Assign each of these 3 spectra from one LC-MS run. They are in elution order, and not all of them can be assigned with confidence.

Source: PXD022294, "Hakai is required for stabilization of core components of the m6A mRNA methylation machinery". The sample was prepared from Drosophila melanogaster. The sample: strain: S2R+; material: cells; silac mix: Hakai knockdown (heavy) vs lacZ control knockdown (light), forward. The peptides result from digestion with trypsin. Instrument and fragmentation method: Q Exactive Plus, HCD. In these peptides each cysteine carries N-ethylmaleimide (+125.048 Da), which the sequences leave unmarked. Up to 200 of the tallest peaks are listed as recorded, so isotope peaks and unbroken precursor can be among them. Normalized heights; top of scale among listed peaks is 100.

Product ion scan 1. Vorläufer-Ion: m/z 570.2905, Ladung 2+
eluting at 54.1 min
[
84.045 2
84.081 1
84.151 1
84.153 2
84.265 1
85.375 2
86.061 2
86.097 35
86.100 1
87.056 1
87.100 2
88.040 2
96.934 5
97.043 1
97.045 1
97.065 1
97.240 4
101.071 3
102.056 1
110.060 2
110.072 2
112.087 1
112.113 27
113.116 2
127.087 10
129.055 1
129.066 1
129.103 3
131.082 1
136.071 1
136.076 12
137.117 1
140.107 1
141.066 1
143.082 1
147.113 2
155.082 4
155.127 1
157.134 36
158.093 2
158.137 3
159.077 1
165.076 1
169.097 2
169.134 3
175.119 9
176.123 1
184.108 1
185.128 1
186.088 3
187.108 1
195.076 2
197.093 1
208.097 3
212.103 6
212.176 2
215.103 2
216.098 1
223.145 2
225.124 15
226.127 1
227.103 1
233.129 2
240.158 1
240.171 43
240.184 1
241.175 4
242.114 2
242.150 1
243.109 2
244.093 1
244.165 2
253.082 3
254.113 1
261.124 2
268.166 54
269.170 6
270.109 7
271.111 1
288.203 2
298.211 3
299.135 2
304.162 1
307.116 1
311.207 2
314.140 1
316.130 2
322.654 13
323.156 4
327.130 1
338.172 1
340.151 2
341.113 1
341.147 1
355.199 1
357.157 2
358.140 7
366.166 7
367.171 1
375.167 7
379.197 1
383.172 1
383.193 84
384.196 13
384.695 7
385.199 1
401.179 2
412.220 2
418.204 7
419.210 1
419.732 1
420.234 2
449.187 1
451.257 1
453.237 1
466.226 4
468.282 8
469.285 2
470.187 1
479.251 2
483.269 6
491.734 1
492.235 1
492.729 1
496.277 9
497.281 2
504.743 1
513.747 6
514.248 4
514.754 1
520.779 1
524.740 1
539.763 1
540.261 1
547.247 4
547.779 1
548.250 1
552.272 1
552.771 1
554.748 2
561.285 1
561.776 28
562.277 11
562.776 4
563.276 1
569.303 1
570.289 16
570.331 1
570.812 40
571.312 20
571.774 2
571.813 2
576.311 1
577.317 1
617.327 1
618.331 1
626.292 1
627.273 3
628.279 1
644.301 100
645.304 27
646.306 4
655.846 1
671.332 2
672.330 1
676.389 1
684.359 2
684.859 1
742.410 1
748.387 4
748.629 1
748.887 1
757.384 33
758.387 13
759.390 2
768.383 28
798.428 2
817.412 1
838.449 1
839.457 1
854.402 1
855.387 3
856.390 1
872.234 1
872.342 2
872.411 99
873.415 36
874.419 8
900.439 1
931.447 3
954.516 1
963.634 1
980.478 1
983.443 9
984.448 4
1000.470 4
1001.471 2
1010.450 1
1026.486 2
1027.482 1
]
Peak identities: no ion series assigned
Proposed peptide: no reliable match
Measured neutral mass: 1138.566 Da

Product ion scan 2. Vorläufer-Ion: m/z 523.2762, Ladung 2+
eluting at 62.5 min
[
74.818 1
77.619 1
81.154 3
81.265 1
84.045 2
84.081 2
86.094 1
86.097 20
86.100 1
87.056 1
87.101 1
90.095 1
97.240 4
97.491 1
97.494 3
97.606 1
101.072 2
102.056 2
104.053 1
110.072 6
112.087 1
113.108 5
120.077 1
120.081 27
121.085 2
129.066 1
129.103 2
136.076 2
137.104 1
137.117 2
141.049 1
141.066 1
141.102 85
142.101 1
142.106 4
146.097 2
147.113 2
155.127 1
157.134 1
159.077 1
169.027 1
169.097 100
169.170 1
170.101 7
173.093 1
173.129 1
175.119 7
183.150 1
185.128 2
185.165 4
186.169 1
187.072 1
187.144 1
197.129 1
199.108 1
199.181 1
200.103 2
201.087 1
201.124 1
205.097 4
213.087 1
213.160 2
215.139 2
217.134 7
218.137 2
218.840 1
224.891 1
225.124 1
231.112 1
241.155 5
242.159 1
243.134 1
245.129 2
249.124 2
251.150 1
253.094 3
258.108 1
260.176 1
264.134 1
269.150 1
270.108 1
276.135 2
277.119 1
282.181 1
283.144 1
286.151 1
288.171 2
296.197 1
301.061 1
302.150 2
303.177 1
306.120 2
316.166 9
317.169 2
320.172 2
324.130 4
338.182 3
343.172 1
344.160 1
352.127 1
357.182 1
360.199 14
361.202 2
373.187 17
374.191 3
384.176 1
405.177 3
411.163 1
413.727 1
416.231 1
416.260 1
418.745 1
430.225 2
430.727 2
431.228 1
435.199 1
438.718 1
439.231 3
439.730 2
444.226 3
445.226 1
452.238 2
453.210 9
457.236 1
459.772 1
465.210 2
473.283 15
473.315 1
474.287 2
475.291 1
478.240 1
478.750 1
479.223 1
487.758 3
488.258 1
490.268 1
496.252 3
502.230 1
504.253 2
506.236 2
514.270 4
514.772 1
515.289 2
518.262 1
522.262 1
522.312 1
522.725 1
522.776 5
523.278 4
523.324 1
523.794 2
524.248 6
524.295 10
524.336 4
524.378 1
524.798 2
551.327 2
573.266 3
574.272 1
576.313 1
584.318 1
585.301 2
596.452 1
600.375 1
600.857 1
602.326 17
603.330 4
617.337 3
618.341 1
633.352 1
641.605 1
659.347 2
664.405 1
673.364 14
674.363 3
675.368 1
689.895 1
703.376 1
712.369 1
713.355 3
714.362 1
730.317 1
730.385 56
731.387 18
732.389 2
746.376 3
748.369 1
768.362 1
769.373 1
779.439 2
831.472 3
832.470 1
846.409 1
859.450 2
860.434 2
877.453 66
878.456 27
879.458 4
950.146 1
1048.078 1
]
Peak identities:
84.05: Imm-E-H2O
86.10: Imm-L/I
87.10: Imm-L/I isotope
101.07: Imm-Q
102.06: Imm-E
112.09: Imm-R-NH3
120.08: Imm-F
121.09: Imm-F isotope
129.07: internal GA
141.10: a2+
142.11: a2+ isotope
169.10: b2+
170.10: b2+ isotope
173.09: internal AE-CO
175.12: y1+
201.09: internal AE
205.10: internal FG
215.14: internal EI-CO
225.12: internal EI-H2O
243.13: internal EI
258.11: internal GAE
276.14: internal AFG
286.15: y2-NH3+
288.17: a3+
303.18: y2+
316.17: b3+
317.17: b3+ isotope
343.17: y3-NH3+
357.18: y7-NH3++
360.20: y3+
361.20: y3+ isotope
373.19: b4+
374.19: b4+ isotope
405.18: internal FGAE
416.23: a5+
430.23: y8-H2O++
430.73: y8-H2O++ isotope
431.23: y8-H2O++ 2nd isotope
439.23: y8++
439.73: y8++ isotope
444.23: b5+
445.23: b5+ isotope
473.28: y4+
474.29: y4+ isotope
475.29: y4+ 2nd isotope
514.27: precursor-H2O++
514.77: precursor-H2O++ isotope
523.28: precursor++
573.27: b6+
574.27: b6+ isotope
584.32: y5-H2O+
585.30: y5-NH3+
602.33: y5+
603.33: y5+ isotope
673.36: y6+
674.36: y6+ isotope
675.37: y6+ 2nd isotope
712.37: y7-H2O+
713.36: y7-NH3+
714.36: y7-NH3+ isotope
730.39: y7+
731.39: y7+ isotope
732.39: y7+ 2nd isotope
859.45: y8-H2O+
860.43: y8-NH3+
877.45: y8+
878.46: y8+ isotope
879.46: y8+ 2nd isotope
Proposed peptide: [Delta:H(2)C(2)]-AAFGAEIGQR
ID confidence: medium, 80%
Measured neutral mass: 1044.538 Da

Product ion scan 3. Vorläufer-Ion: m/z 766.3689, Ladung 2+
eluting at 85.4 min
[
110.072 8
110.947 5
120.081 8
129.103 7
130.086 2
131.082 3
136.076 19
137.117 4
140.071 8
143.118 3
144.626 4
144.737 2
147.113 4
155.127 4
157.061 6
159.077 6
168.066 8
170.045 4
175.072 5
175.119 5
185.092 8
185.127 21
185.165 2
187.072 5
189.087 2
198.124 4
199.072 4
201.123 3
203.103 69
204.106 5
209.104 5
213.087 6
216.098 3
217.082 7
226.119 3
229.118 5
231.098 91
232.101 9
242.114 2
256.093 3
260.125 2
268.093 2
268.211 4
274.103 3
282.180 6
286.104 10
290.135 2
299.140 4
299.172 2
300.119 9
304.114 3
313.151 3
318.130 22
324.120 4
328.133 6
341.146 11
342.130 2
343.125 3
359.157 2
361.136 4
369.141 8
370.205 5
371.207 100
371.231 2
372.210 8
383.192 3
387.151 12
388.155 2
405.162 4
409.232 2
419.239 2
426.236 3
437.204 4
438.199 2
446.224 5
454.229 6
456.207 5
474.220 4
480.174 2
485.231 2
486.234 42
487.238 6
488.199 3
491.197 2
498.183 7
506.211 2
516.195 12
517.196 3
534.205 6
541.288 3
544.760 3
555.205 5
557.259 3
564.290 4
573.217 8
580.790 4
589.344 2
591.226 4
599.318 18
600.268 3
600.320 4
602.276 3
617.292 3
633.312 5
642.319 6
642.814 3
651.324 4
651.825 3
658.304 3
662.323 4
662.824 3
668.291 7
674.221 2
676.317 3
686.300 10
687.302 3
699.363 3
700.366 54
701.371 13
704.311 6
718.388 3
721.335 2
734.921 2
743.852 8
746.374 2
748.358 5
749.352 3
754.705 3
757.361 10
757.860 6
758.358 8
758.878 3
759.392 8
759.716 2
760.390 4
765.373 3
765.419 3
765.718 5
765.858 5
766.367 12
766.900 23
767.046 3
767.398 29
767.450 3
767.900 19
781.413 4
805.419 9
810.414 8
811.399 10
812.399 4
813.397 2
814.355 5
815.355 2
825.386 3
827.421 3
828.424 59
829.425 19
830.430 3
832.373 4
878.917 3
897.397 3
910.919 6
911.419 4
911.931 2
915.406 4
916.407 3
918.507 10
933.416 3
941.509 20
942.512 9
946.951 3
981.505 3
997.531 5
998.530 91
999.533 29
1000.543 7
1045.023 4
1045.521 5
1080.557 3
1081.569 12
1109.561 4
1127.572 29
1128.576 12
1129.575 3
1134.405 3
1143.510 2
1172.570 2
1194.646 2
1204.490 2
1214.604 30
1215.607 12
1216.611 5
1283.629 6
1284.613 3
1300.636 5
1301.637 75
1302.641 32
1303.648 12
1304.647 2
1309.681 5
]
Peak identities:
157.06: internal SS-H2O
159.08: internal EG-CO
175.07: internal SS
185.13: y1+
187.07: internal EG
189.09: internal ES-CO
199.07: internal ES-H2O
201.12: internal ID-CO
203.10: a2+
204.11: a2+ isotope
213.09: b2-H2O+
217.08: internal ES
229.12: internal ID
231.10: b2+
232.10: b2+ isotope
256.09: internal SEG-H2O
274.10: internal SEG
286.10: internal ESS-H2O
290.14: a3+
299.17: internal GLQ
300.12: b3-H2O+
304.11: internal ESS
318.13: b3+
361.14: internal SSEG
371.21: y2+
372.21: y2+ isotope
387.15: b4-H2O+
388.16: b4-H2O+ isotope
405.16: b4+
486.23: y3+
487.24: y3+ isotope
506.21: a5+
516.20: b5-H2O+
517.20: b5-H2O+ isotope
534.21: b5+
564.29: y9++
573.22: b6-H2O+
591.23: b6+
599.32: y4+
600.32: y4+ isotope
642.32: y11-H2O++
642.81: y11-H2O++ isotope
651.32: y11++
651.83: y11++ isotope
676.32: a7+
686.30: b7-H2O+
687.30: b7-H2O+ isotope
700.37: y5+
701.37: y5+ isotope
704.31: b7+
757.36: precursor-H2O++
757.86: precursor-H2O++ isotope
758.36: precursor-H2O++ 2nd isotope
766.37: precursor++
810.41: y6-H2O+
811.40: y6-NH3+
812.40: y6-NH3+ isotope
813.40: y6-NH3+ 2nd isotope
814.36: b8-H2O+
815.36: b8-H2O+ isotope
828.42: y6+
829.43: y6+ isotope
830.43: y6+ 2nd isotope
832.37: b8+
915.41: b9-H2O+
916.41: b9-H2O+ isotope
933.42: b9+
941.51: y7+
942.51: y7+ isotope
981.51: y8-NH3+
998.53: y8+
999.53: y8+ isotope
1000.54: y8+ 2nd isotope
1109.56: y9-H2O+
1127.57: y9+
1128.58: y9+ isotope
1129.58: y9+ 2nd isotope
1143.51: b11-H2O+
1214.60: y10+
1215.61: y10+ isotope
1216.61: y10+ 2nd isotope
1283.63: y11-H2O+
1284.61: y11-NH3+
1301.64: y11+
1302.64: y11+ isotope
1303.65: y11+ 2nd isotope
1304.65: y11+ 3rd isotope
Proposed peptide: TESSEGLQTIDWR[Label:13C(6)15N(4)]
ID confidence: high, 99%
Calculated mass: 1530.7190 Da; Mass error: +2.8 ppm; Cleavages seen: 11 of 12; Measured neutral mass: 1530.723 Da